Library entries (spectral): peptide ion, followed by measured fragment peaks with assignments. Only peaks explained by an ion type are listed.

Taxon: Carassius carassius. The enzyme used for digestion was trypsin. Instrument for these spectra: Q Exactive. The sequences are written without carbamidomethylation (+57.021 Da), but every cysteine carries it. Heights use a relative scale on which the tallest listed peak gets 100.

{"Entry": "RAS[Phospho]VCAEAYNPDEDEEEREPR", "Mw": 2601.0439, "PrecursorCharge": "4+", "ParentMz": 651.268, "data": [[228.14, 5, "b2"], [272.17, 25, "y2"], [278.11, 3, "int. YN"], [396.24, 8, "b4-H3PO4"], [627.30, 3, "b6-H3PO4"], [643.76, 3, "y10-NH3^2"], [654.24, 4, "b5"], [725.28, 7, "b6"], [749.31, 4, "y12-NH3^2"], [756.35, 10, "b7-H3PO4"], [827.38, 11, "b8-H3PO4"], [854.32, 16, "b7"], [925.36, 24, "b8"], [944.45, 15, "y7"], [1188.51, 13, "y9"], [1400.59, 100, "y11"], [1514.63, 31, "y12"], [1677.69, 18, "y13"], [1748.74, 16, "y14"]]}
ID confidence: 99%